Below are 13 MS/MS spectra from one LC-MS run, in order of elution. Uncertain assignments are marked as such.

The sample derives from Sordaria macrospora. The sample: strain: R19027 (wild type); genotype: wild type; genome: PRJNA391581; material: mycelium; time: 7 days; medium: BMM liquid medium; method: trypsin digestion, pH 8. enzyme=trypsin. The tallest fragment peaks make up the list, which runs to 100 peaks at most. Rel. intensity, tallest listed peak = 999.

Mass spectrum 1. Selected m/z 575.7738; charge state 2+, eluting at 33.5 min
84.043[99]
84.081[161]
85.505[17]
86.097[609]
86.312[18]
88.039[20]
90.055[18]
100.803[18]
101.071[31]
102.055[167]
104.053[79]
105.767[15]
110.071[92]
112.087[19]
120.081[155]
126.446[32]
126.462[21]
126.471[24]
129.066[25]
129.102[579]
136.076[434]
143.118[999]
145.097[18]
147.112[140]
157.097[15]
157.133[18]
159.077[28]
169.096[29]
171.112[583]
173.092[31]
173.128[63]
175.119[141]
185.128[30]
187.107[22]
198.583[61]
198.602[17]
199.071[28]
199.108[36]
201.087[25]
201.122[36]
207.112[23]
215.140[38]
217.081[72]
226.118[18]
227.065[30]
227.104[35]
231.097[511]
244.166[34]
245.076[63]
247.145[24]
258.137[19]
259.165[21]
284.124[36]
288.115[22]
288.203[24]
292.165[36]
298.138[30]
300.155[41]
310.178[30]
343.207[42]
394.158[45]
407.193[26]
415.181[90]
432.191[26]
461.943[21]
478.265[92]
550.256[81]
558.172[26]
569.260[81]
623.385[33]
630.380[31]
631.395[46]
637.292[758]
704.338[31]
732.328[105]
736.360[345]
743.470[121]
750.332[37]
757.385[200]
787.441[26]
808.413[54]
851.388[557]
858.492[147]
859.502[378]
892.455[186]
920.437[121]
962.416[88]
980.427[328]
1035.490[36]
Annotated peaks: 231.097 [y2], 394.158 [y3], 550.256 [y4], 637.292 [y5], 736.360 [y6], 851.388 [y7], 980.427 [y8], 171.112 [b2], 300.155 [b3], 415.181 [b4], 757.385 [b7], 920.437 [b8], 962.416 [y8-H2O], 143.118 [a2], 892.455 [a8], 169.096 [internal VS-H2O], 187.107 [internal VS], 217.081 [internal ED-CO], 227.065 [internal ED-H2O], 245.076 [internal ED], 343.207 [internal VSR], 84.043 [imm. E-H2O], 86.097 [imm. L/I], 88.039 [imm. D], 102.055 [imm. E], 112.087 [imm. R-NH3], 136.076 [imm. Y]
Plausible peptides:
#1 GLEDVSRYPD	almost certain
PTMs: none | Formula: C49H75N13O19 | Intensity explained: 64% | Bonds covered: 7 of 9 | Termini: one end was not made by the enzyme

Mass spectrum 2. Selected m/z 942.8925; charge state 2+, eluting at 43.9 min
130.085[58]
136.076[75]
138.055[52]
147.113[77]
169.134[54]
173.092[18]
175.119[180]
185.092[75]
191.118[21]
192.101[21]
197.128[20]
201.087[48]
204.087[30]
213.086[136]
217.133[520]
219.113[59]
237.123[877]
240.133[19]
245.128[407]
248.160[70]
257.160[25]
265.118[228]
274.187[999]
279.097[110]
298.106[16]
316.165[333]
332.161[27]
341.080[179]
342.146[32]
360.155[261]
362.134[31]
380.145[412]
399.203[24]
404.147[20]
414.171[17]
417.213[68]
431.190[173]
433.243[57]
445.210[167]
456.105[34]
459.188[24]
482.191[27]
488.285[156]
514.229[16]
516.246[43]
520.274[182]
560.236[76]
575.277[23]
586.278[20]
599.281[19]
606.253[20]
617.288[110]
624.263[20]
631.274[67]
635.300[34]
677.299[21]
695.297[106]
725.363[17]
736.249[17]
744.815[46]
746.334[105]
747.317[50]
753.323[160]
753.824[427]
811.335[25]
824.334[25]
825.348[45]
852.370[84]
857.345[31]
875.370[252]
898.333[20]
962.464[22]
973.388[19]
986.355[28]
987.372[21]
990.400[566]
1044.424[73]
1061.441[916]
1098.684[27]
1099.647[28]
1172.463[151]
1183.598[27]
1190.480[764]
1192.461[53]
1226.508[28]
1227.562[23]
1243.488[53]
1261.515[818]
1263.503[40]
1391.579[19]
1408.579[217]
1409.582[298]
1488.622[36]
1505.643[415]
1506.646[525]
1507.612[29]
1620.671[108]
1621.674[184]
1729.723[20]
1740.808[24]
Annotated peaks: 147.113 [y1], 248.160 [y2], 433.243 [y4], 520.274 [y5], 617.288 [y6], 746.334 [y7], 875.370 [y8], 990.400 [y9], 1061.441 [y10], 1190.480 [y11], 1261.515 [y12], 631.274 [y12^2], 1408.579 [y13], 1505.643 [y14], 753.323 [y14^2], 1620.671 [y15], 265.118 [b2], 380.145 [b3], 624.263 [b5], 695.297 [b6], 824.334 [b7], 130.085 [y1-NH3], 599.281 [y6-H2O], 973.388 [y9-NH3], 1044.424 [y10-NH3], 1172.463 [y11-H2O], 1243.488 [y12-H2O], 1391.579 [y13-NH3], 1488.622 [y14-NH3], 744.815 [y14-NH3^2], 362.134 [b3-H2O], 459.188 [b4-H2O], 606.253 [b5-H2O], 677.299 [b6-H2O], 237.123 [a2], 173.092 [internal AE-CO], 185.092 [internal DP-CO], 191.118 [internal FA-CO], 201.087 [internal AE], 213.086 [internal DP], 217.133 [internal PF-CO], 219.113 [internal FA], 245.128 [internal PF], 279.097 [internal YD], 316.165 [internal PFA], 360.155 [internal DPF], 431.190 [internal DPFA], 445.210 [internal PFAE], 516.246 [internal PFAEA], 136.076 [imm. Y], 1409.582 [y13+i], 1506.646 [y14+i], 1621.674 [y15+i]
Plausible peptides:
#1 TYDPFAEADEED[Dehydrated]SGQTK	more likely than not

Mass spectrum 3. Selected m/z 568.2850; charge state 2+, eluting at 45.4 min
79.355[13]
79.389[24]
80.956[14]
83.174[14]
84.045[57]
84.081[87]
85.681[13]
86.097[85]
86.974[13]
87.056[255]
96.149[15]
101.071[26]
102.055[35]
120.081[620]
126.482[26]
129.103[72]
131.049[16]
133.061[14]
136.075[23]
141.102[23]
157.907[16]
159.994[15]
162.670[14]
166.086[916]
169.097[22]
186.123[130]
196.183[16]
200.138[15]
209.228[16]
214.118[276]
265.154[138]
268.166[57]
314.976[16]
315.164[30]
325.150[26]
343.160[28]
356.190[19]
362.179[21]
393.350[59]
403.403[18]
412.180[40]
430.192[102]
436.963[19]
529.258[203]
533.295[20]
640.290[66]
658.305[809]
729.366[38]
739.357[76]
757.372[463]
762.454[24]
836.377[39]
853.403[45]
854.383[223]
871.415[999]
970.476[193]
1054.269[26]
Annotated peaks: 166.086 [y1], 265.154 [y2], 186.123 [b2], 315.164 [b3], 430.192 [b4], 529.258 [b5], 658.305 [b6], 757.372 [b7], 871.415 [b8], 970.476 [b9], 169.097 [b2-NH3], 412.180 [b4-H2O], 640.290 [b6-H2O], 739.357 [b7-H2O], 853.403 [b8-H2O], 854.383 [b8-NH3], 214.118 [internal VN], 325.150 [internal EVN-H2O], 343.160 [internal EVN], 84.045 [imm. E-H2O], 84.081 [imm. K-NH3], 87.056 [imm. N], 102.055 [imm. E], 120.081 [imm. F]
Plausible peptides:
#1 KGEDVEVNVF	almost certain
PTMs: none | Formula: C50H78N12O18 | Intensity explained: 87% | Bonds covered: 8 of 9 | Termini: one end was not made by the enzyme

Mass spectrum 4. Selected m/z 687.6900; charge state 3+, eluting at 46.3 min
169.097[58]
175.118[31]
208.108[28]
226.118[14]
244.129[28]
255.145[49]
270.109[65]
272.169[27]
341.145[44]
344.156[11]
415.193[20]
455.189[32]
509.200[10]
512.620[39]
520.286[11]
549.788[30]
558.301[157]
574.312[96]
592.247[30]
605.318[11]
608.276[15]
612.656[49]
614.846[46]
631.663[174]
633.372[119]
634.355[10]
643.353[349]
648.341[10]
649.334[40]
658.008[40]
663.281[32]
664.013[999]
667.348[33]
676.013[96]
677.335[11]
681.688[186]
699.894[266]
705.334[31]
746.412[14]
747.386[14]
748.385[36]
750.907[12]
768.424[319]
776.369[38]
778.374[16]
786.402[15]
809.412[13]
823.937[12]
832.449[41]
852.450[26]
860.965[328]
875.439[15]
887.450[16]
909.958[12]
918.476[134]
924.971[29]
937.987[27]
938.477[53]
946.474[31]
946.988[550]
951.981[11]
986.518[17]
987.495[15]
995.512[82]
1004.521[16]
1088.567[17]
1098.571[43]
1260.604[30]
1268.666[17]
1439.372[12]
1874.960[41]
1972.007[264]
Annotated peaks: 175.118 [y1], 272.169 [y2], 520.286 [y4], 633.372 [y5], 558.301 [y9^2], 614.846 [y10^2], 643.353 [y11^2], 699.894 [y12^2], 768.424 [y13^2], 832.449 [y14^2], 860.965 [y15^2], 918.476 [y16^2], 612.656 [y16^3], 946.988 [y17^2], 631.663 [y17^3], 995.512 [y18^2], 664.013 [y18^3], 169.097 [b2], 226.118 [b3], 341.145 [b4], 663.281 [b7], 776.369 [b8], 946.474 [b10], 255.145 [y2-NH3], 1098.571 [y9-NH3], 549.788 [y9-NH3^2], 1268.666 [y11-NH3], 823.937 [y14-NH3^2], 852.450 [y15-NH3^2], 909.958 [y16-NH3^2], 1874.960 [y17-H2O], 937.987 [y17-H2O^2], 938.477 [y17-NH3^2], 1972.007 [y18-H2O], 986.518 [y18-H2O^2], 208.108 [b3-H2O], 509.200 [b6-NH3], 681.688 [parent-H2O^3], 270.109 [internal PGD], 455.189 [internal PGDGQ], 592.247 [internal PGDGQH]
Plausible peptides:
#1 APGDGQHLGLPNRDLFTPR	almost certain
PTMs: none | Formula: C90H141N29O27 | Intensity explained: 86% | Bonds covered: 14 of 18 | Termini: one end was not made by the enzyme

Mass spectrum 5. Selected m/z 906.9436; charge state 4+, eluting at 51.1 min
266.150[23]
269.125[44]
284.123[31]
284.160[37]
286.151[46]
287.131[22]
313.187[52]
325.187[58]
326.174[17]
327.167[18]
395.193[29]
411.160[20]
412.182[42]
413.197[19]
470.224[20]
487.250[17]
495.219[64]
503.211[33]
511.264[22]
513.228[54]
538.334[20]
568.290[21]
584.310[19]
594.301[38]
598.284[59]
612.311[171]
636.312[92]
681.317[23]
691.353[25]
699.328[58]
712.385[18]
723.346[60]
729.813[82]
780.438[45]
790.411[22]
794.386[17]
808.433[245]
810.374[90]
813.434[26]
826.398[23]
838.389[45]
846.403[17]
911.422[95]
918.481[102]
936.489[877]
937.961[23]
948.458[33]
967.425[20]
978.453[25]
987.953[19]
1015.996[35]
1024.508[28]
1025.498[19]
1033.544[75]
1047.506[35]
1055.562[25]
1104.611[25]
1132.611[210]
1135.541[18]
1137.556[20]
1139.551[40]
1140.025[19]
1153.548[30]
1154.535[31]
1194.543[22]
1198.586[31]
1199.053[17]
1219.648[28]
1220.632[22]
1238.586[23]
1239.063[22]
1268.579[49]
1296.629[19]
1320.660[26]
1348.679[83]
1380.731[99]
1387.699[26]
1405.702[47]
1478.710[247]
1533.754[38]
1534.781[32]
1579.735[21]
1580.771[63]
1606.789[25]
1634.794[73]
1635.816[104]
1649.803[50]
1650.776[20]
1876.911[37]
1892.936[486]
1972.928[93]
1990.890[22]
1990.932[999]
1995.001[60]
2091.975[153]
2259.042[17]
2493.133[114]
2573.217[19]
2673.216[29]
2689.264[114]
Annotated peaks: 411.160 [y3], 636.312 [y5], 723.346 [y6], 810.374 [y7], 911.422 [y8], 1024.508 [y9], 1153.548 [y10], 1268.579 [y11], 1478.710 [y13], 1579.735 [y14], 1990.932 [y18], 2091.975 [y19], 2493.133 [y23], 2689.264 [y25], 286.151 [b2], 511.264 [b4], 612.311 [b5], 808.433 [b7], 936.489 [b8], 1033.544 [b9], 1132.611 [b10], 1219.648 [b11], 1348.679 [b12], 1405.702 [b13], 1533.754 [b14], 1634.794 [b15], 313.187 [y3-H3PO4], 538.334 [y5-H3PO4], 813.434 [y8-H3PO4], 1055.562 [y10-H3PO4], 1135.541 [y10-H2O], 1380.731 [y13-H3PO4], 1892.936 [y18-H3PO4], 1972.928 [y18-H2O], 2259.042 [y21-H2O], 1194.543 [y22-H2O^2], 269.125 [b2-NH3], 594.301 [b5-H2O], 691.353 [b6-H2O], 790.411 [b7-H2O], 918.481 [b8-H2O], 1387.699 [b13-H2O], 584.310 [a5], 780.438 [a7], 1104.611 [a10], 266.150 [internal PVS-H2O], 284.123 [internal PGE], 284.160 [internal PVS], 325.187 [internal PVQ], 327.167 [internal PQT], 412.182 [internal PGEQ], 470.224 [internal PVSEG], 513.228 [internal PGEQT], 598.284 [internal PVSEGQ]
Plausible peptides:
#1 ERPQTPVQPVSEGQTPGEQTPIDELTSSPKS[Phospho]PK	highly likely
PTMs: phosphorylation on S31 | Formula: C151H247N42O59P | Intensity explained: 79% | Bonds covered: 22 of 32

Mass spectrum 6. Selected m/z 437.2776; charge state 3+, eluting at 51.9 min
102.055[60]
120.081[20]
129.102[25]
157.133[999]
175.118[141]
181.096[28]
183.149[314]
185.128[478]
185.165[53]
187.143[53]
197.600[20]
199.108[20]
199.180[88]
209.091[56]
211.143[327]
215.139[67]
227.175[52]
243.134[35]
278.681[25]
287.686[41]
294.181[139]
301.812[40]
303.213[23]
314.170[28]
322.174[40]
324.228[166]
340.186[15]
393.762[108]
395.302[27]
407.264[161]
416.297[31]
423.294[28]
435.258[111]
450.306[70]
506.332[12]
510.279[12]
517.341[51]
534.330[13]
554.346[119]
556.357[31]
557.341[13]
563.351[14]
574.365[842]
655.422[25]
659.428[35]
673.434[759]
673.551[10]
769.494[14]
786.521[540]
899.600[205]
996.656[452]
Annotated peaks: 175.118 [y1], 303.213 [y2], 416.297 [y3], 517.341 [y4], 574.365 [y5], 287.686 [y5^2], 673.434 [y6], 786.521 [y7], 393.762 [y7^2], 899.600 [y8], 450.306 [y8^2], 996.656 [y9], 563.351 [y10^2], 185.128 [b2], 314.170 [b3], 556.357 [y5-H2O], 557.341 [y5-NH3], 278.681 [y5-H2O^2], 655.422 [y6-H2O], 769.494 [y7-NH3], 554.346 [y10-H2O^2], 157.133 [a2], 183.149 [internal PL-CO], 187.143 [internal TL-CO], 199.180 [internal LL-CO], 211.143 [internal PL], 215.139 [internal TL], 227.175 [internal LL], 243.134 [internal LE], 322.174 [internal LEP-H2O], 324.228 [internal PLL], 340.186 [internal LEP], 423.294 [internal PLLV], 102.055 [imm. E]
Plausible peptides:
#1 ALEPLLVGTLKR	almost certain
PTMs: none | Formula: C60H108N16O16 | Intensity explained: 89% | Bonds covered: 10 of 11 | Termini: one end was not made by the enzyme

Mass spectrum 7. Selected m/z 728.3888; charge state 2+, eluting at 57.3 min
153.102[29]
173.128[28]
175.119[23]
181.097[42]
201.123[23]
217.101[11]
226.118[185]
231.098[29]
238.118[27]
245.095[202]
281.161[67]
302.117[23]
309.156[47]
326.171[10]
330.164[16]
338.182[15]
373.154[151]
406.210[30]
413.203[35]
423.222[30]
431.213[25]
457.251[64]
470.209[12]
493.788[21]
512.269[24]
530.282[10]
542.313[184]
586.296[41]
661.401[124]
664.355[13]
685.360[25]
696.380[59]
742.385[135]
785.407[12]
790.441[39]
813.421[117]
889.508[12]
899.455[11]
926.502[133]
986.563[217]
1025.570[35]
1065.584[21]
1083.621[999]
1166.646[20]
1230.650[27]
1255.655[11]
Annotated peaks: nothing assigned
Plausible peptides: unidentified

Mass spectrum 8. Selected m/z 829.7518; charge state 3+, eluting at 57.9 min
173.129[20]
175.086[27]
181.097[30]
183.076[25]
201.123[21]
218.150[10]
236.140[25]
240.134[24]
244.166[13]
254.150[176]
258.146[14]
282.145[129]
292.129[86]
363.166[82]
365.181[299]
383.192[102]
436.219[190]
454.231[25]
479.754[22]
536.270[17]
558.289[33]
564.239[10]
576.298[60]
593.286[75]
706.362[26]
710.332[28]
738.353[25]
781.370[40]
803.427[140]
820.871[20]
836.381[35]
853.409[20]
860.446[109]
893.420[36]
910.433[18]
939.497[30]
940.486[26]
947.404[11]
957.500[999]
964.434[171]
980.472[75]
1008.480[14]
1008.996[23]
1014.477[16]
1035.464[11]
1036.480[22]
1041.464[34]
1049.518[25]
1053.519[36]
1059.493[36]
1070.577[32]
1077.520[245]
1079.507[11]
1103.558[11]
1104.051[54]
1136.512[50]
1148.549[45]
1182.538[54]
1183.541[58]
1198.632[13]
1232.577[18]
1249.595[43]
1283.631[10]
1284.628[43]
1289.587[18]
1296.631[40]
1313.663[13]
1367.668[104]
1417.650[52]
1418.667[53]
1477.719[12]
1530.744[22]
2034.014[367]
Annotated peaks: 536.270 [y5], 593.286 [y6], 706.362 [y7], 803.427 [y8], 860.446 [y9], 957.500 [y10], 1070.577 [y11], 1198.632 [y12], 1313.663 [y13], 2034.014 [y20], 1103.558 [y22^2], 183.076 [b2], 282.145 [b3], 383.192 [b4], 454.231 [b5], 1289.587 [b13], 1417.650 [b14], 1530.744 [b15], 939.497 [y10-H2O], 940.486 [y10-NH3], 1296.631 [y13-NH3], 1008.996 [y20-NH3^2], 365.181 [b4-H2O], 436.219 [b5-H2O], 254.150 [a3], 173.129 [internal VT-CO], 201.123 [internal VT], 240.134 [internal GVT-H2O], 258.146 [internal GVT], 558.289 [internal PSGTSK]
Plausible peptides:
#1 [Formyl]-PGVTAPSGTSKYDQIPGPLGSQSSK	highly likely
PTMs: formylation on the N-terminus | Formula: C107H171N29O39 | Intensity explained: 63% | Bonds covered: 13 of 24

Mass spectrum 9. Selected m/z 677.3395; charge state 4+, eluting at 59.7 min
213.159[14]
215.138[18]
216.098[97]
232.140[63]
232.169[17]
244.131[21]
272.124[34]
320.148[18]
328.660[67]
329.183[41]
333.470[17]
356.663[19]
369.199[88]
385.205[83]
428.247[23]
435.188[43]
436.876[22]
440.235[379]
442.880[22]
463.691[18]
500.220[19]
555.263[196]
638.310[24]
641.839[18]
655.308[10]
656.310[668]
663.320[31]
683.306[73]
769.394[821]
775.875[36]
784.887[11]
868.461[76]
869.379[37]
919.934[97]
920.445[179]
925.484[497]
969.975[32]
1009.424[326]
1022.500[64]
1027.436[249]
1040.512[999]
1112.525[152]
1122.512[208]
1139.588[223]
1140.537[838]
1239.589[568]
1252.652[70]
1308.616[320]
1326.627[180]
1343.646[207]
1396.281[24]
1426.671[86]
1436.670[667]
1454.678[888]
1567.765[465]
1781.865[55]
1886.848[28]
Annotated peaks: 232.140 [y2], 369.199 [y3], 440.235 [y4], 555.263 [y5], 656.310 [y6], 328.660 [y6^2], 769.394 [y7], 385.205 [y7^2], 868.461 [y8], 925.484 [y9], 1040.512 [y10], 1139.588 [y11], 1252.652 [y12], 683.306 [b5], 869.379 [b7], 435.188 [b7^2], 1027.436 [b9], 1239.589 [b11], 1326.627 [b12], 442.880 [b12^3], 1454.678 [b13], 1567.765 [b14], 1781.865 [b16], 919.934 [b17^2], 320.148 [y6-NH3^2], 1022.500 [y10-H2O], 1009.424 [b9-H2O], 1122.512 [b10-H2O], 1308.616 [b12-H2O], 655.308 [b12-NH3^2], 1436.670 [b13-H2O], 775.875 [b14-NH3^2], 213.159 [internal LV], 215.138 [internal TL], 216.098 [internal SQ], 272.124 [internal VDG], 329.183 [internal SQL], 428.247 [internal LVSQ]
Plausible peptides:
#1 TRQC[Carbamidomethyl]HGEGTLVSQLVDGVLTDAHGR	almost certain
PTMs: carbamidomethylation on C4 | Formula: C111H184N38O39S | Intensity explained: 83% | Bonds covered: 16 of 24 | Termini: one end was not made by the enzyme

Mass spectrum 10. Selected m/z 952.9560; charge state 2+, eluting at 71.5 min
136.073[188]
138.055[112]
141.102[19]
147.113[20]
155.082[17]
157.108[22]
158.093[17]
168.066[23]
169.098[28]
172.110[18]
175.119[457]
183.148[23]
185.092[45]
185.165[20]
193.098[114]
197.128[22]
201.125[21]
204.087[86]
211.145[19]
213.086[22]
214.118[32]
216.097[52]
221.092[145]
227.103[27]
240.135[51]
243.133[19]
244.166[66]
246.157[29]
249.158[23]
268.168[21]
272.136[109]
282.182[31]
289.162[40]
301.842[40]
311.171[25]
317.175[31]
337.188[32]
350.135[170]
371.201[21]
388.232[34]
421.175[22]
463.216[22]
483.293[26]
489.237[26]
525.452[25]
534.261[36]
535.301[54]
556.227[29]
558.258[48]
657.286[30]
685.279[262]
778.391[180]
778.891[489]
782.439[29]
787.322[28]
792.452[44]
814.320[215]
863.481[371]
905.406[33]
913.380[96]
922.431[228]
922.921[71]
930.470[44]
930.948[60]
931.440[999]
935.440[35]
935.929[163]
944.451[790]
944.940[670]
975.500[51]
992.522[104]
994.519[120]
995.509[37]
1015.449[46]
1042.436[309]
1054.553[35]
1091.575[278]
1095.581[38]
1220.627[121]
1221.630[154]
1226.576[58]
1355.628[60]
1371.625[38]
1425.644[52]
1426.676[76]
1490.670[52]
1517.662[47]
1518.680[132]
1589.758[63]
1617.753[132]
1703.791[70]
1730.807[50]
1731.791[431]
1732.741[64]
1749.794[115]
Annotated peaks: 175.119 [y1], 289.162 [y2], 388.232 [y3], 535.301 [y4], 792.452 [y7], 863.481 [y8], 992.522 [y9], 1091.575 [y10], 1220.627 [y11], 1371.625 [y12], 778.391 [y14^2], 221.092 [b2], 350.135 [b3], 463.216 [b4], 534.261 [b5], 685.279 [b6], 814.320 [b7], 913.380 [b8], 1042.436 [b9], 1517.662 [b14], 1730.807 [b16], 157.108 [y1-H2O], 158.093 [y1-NH3], 272.136 [y2-NH3], 371.201 [y3-NH3], 975.500 [y9-NH3], 1425.644 [y13-NH3], 193.098 [a2], 657.286 [a6], 944.451 [parent-NH3^2], 201.125 [internal TV], 214.118 [internal VN], 243.133 [internal EL], 1221.630 [y11+i]
Plausible peptides:
#1 GYELAEEVEAGTVFVNR, carrying a sodium ion in place of a proton (+21.982 Da) at an undetermined site	highly likely

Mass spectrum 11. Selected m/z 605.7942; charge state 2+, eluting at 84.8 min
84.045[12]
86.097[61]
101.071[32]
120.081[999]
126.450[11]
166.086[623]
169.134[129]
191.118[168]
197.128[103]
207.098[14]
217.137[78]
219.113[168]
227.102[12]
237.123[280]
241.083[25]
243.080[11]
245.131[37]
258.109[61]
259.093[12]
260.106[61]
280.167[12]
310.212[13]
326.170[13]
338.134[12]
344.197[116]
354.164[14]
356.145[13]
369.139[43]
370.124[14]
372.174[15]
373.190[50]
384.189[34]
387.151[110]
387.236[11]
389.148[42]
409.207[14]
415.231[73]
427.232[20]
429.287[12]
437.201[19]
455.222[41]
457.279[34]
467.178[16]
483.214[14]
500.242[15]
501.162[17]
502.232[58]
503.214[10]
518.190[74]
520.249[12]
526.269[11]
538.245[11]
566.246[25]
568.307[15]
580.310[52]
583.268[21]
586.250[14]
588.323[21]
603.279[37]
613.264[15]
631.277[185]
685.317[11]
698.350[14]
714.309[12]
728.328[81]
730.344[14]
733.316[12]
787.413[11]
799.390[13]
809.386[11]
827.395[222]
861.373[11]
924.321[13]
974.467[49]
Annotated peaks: 166.086 [y1], 237.123 [y2], 384.189 [y3], 580.310 [y5], 245.131 [b2], 373.190 [b3], 502.232 [b4], 631.277 [b5], 728.328 [b6], 827.395 [b7], 974.467 [b8], 219.113 [y2-H2O], 613.264 [b5-H2O], 809.386 [b7-H2O], 217.137 [a2], 603.279 [a5], 169.134 [internal PV-CO], 197.128 [internal PV], 227.102 [internal EP], 241.083 [internal EE-H2O], 258.109 [internal QE], 259.093 [internal EE], 260.106 [internal MQ], 326.170 [internal EPV], 338.134 [internal EEP-H2O], 344.197 [internal PVF], 356.145 [internal EEP], 369.139 [internal QEE-H2O], 387.151 [internal QEE], 389.148 [internal MQE], 415.231 [internal PVFA], 518.190 [internal MQEE], 84.045 [imm. E-H2O], 86.097 [imm. L/I], 101.071 [imm. Q], 120.081 [imm. F]
Plausible peptides:
#1 IMQEEPVFAF	almost certain
PTMs: none | Formula: C57H83N11O16S | Intensity explained: 84% | Bonds covered: 8 of 9 | Termini: one end was not made by the enzyme

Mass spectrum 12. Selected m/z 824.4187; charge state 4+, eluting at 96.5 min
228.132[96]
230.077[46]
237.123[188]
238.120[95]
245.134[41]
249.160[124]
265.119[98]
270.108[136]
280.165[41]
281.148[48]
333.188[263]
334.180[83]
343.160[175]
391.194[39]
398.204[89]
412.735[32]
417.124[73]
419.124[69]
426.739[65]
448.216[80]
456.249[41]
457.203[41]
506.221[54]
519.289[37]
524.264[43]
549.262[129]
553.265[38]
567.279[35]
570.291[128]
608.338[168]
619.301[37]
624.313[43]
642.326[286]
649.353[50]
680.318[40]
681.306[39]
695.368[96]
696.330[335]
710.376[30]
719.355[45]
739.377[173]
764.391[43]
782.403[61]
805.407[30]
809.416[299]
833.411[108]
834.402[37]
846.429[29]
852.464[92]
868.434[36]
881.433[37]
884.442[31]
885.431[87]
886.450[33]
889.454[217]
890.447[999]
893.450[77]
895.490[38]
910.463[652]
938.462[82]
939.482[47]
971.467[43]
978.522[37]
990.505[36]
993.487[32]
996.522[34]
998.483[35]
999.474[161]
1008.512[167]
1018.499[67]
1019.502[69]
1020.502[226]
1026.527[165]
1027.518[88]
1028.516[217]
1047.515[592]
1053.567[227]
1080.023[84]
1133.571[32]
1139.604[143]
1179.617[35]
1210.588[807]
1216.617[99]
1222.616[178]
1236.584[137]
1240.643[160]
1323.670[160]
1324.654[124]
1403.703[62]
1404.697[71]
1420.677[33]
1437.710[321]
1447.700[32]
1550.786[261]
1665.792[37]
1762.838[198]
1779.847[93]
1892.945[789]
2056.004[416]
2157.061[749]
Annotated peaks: nothing assigned
Plausible peptides: unassigned

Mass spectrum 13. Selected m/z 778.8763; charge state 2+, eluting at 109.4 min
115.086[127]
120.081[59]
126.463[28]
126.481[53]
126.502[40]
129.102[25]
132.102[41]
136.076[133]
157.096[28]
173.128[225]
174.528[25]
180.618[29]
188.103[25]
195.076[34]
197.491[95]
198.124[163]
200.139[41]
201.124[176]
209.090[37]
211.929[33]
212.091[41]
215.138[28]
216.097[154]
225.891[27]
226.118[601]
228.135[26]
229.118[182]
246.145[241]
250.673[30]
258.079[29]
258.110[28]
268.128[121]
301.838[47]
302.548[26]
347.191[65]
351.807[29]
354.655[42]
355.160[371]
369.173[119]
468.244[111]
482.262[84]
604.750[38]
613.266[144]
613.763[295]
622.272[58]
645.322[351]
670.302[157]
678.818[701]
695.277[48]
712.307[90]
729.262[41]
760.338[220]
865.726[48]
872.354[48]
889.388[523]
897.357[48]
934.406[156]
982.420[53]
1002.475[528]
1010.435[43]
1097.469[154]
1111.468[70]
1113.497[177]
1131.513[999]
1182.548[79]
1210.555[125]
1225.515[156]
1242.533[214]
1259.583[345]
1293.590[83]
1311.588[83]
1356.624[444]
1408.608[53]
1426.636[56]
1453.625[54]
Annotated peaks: 132.102 [y1], 246.145 [y2], 347.191 [y3], 760.338 [y6], 889.388 [y7], 1002.475 [y8], 1131.513 [y9], 1259.583 [y10], 1356.624 [y11], 201.124 [b2], 934.406 [b8], 1097.469 [b9], 1210.555 [b10], 1311.588 [b11], 228.135 [y2-H2O], 229.118 [y2-NH3], 872.354 [y7-NH3], 1113.497 [y9-H2O], 1242.533 [y10-NH3], 1426.636 [y12-NH3], 1293.590 [b11-H2O], 1408.608 [b12-NH3], 173.128 [a2], 188.103 [internal TN-CO], 198.124 [internal PQ-CO], 215.138 [internal LT], 216.097 [internal TN], 226.118 [internal PQ], 258.110 [internal QE], 355.160 [internal PQE], 468.244 [internal PQEI], 136.076 [imm. Y]
Plausible peptides:
#1 LSPQEIEDYLTNL with a sodium ion in place of a proton (+21.982 Da); the site is not settled	highly likely